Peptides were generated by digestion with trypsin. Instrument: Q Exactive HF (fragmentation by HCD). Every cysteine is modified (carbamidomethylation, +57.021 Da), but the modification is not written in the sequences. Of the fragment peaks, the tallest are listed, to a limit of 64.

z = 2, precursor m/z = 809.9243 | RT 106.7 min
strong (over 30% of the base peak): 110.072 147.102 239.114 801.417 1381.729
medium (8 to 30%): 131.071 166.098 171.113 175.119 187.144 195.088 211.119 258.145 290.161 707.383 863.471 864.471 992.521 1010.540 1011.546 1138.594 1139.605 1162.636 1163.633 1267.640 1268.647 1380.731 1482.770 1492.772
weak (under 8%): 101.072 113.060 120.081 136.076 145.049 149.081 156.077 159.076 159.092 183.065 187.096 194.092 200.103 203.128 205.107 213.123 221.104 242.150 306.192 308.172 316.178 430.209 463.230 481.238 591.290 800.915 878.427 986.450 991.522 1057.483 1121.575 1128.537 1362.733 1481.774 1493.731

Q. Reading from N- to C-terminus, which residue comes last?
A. That is arginine (R).

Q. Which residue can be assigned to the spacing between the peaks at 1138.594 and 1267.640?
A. Measured gap 129.046 versus residue mass 129.043: a match to glutamate (E).

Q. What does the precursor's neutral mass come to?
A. By the relation M = (m/z − 1.00728) × 2, M is 1617.834 Da.

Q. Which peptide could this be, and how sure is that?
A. HTLEQFGVSQFGIR
Reliability: near certain

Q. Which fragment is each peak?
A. H immonium = 110.072, b2 = 239.114, y8 = 863.471, y1 = 175.119, y9-H2O = 992.521, y12 = 1380.731, y9 = 1010.540, y11 = 1267.640, a2 = 211.119, y6 = 707.383, y10 = 1138.594, int GI = 171.113, b2-H2O = 221.104, b4 = 481.238, Q immonium = 101.072, F immonium = 120.081, y13 = 1481.774, b4-H2O = 463.230, precursor-H2O(2+) = 800.915, y10-NH3 = 1121.575, b5-H2O = 591.290

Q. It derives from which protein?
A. Uncharacterized protein (CHLRE_12g509100v5, A8IKF1), residues 137 to 150.

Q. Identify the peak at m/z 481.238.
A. m/z 481.238 is identified as b4, representing the first 4 residues (HTLE), charge 1+.